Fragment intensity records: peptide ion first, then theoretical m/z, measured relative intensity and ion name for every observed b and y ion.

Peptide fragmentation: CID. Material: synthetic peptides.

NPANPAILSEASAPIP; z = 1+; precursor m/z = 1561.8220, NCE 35
mz:678.357; height:3.0; assignment:b7
mz:791.441; height:5.0; assignment:b8
mz:878.473; height:2.0; assignment:b9
mz:884.472; height:1.0; assignment:y9
mz:1007.516; height:8.0; assignment:b10
mz:1068.594; height:3.0; assignment:y11
mz:1078.553; height:20.0; assignment:b11
mz:1165.646; height:12.0; assignment:y12
mz:1236.622; height:100.0; assignment:b13
mz:1333.675; height:3.0; assignment:b14
mz:1446.759; height:50.0; assignment:b15
mz:1447.779; height:14.0; assignment:y15

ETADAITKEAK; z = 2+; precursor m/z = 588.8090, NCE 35
mz:218.150; height:76.0; assignment:y2
mz:231.098; height:6.0; assignment:b2
mz:288.671; height:3.0; assignment:y5++
mz:302.135; height:2.0; assignment:b3
mz:345.213; height:2.0; assignment:y6++
mz:347.193; height:16.0; assignment:y3
mz:380.732; height:58.0; assignment:y7++
mz:417.162; height:10.0; assignment:b4
mz:438.245; height:17.0; assignment:y8++
mz:473.764; height:70.0; assignment:y9++
mz:475.287; height:25.0; assignment:y4
mz:480.238; height:1.0; assignment:b9++
mz:488.199; height:10.0; assignment:b5
mz:515.756; height:7.0; assignment:b10++
mz:524.288; height:74.0; assignment:y10++
mz:576.335; height:93.0; assignment:y5
mz:601.283; height:7.0; assignment:b6
mz:689.419; height:79.0; assignment:y6
mz:702.330; height:5.0; assignment:b7
mz:760.456; height:98.0; assignment:y7
mz:830.425; height:9.0; assignment:b8
mz:875.483; height:47.0; assignment:y8
mz:946.520; height:51.0; assignment:y9
mz:959.468; height:100.0; assignment:b9
mz:1030.505; height:28.0; assignment:b10
mz:1047.568; height:2.0; assignment:y10

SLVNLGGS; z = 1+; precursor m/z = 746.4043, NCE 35
mz:300.192; height:3.0; assignment:b3
mz:333.177; height:5.0; assignment:y4
mz:414.235; height:17.0; assignment:b4
mz:447.220; height:34.0; assignment:y5
mz:527.319; height:100.0; assignment:b5
mz:546.288; height:25.0; assignment:y6
mz:584.340; height:42.0; assignment:b6
mz:641.362; height:38.0; assignment:b7
mz:659.372; height:2.0; assignment:y7